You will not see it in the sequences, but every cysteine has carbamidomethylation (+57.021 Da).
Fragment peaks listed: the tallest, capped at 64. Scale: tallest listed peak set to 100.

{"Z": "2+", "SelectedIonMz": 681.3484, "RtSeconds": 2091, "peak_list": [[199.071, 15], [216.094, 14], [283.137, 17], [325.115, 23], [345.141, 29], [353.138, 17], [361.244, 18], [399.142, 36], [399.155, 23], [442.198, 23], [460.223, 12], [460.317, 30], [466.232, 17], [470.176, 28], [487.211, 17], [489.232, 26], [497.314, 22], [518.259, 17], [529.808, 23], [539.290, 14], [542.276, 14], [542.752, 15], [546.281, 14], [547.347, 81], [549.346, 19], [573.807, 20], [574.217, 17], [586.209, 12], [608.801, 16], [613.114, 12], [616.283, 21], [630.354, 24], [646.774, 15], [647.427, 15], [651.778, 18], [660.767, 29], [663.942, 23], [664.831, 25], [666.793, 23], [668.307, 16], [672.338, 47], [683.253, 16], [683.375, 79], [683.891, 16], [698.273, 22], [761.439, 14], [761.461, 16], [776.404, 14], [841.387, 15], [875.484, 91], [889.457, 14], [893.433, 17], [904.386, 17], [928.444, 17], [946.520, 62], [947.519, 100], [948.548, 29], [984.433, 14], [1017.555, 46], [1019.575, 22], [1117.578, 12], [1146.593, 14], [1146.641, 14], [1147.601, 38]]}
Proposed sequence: TNEAADNVSVTLK (high, 98%)
Modifications: none
Chemical formula: C56H96N16O23
Calculated mass: 1360.6834 Da
Precursor mass error: -0.9 ppm
Matched intensity: 34%
Cleavages seen: 7 of 12
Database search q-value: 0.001
Taxon: Flavobacterium johnsoniae
Peptide ends: one end was not made by the enzyme
Order not shown by the fragments: T1-N2, D6-V8, T11-K13
Fragment ions: {"y3": 361.244, "y4": 460.317, "y5": 547.347, "y8": 875.484, "y9": 946.520, "y10": 1017.555, "y11": 1146.593, "y11^2": 573.807, "b2": 216.094, "b3": 345.141, "b5": 487.211, "b2-NH3": 199.071, "b4-NH3": 399.155, "b7-H2O": 698.273, "b10-NH3": 984.433, "prec-H2O^2": 672.338}

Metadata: The sample is from Flavobacterium johnsoniae. Recorded for this sample: medium: CYE medium. The sample was digested using trypsin. MS/MS acquired on timsTOF Pro.